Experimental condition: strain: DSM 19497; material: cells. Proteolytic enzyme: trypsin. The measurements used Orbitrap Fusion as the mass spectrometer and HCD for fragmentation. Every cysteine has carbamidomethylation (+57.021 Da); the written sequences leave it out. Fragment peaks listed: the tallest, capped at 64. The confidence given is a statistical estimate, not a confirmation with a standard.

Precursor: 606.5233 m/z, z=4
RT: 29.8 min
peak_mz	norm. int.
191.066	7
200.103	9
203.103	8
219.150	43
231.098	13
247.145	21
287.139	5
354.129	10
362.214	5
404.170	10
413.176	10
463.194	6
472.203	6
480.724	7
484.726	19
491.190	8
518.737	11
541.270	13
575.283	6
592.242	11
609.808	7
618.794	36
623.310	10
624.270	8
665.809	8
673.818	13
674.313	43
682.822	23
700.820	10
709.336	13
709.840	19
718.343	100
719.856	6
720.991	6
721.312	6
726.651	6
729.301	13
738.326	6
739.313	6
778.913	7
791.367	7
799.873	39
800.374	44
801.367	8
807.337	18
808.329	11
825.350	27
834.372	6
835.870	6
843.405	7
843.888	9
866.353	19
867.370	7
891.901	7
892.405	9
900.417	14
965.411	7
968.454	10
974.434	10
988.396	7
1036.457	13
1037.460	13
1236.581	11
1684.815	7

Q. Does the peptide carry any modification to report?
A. Yes, specifically oxidation on M5.

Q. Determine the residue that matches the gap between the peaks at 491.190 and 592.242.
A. The gap amounts to 101.052; the matching residue is threonine (T) at residue mass 101.048.

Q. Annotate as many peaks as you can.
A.
191.066 y2
354.129 y3
491.190 y4
592.242 y5
729.301 y6
866.353 y7
1036.457 y9
518.737 y9²⁺
575.283 y10²⁺
1236.581 y11
618.794 y11²⁺
682.822 y12²⁺
718.343 y13²⁺
799.873 y14²⁺
900.417 y16²⁺
247.145 b2
624.270 b5
738.326 b6
825.350 b7
988.396 b8
673.818 y12-H2O²⁺
674.313 y12-NH3²⁺
709.336 y13-H2O²⁺
709.840 y13-NH3²⁺
791.367 y14-NH3²⁺
834.372 y15-H2O²⁺
891.901 y16-NH3²⁺
965.411 y17-NH3²⁺
807.337 b7-H2O
808.329 b7-NH3
219.150 a2
200.103 internal-AQ
203.103 internal-TE-CO
231.098 internal-TE
800.374 y14²⁺ 13C
892.405 y16-NH3²⁺ 13C
1037.460 y9 13C

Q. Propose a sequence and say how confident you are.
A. FVTEM[Oxidation]NSYAQSLGLHHTHYGD
Certainty: 0.99

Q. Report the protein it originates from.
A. D-alanyl-D-alanine carboxypeptidase (FEAC_08450, A0A0D8FWD0), residues 191 to 211.

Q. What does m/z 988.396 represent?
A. m/z 988.396 is due to b8, that is, the first 8 residues (FVTEMNSY), charge 1+.

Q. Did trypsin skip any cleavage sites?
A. Missed sites: 0.

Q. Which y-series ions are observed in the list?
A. y2, y3, y4, y5, y6, y7, y9, y10, y11, y12, y13, y14 and y16.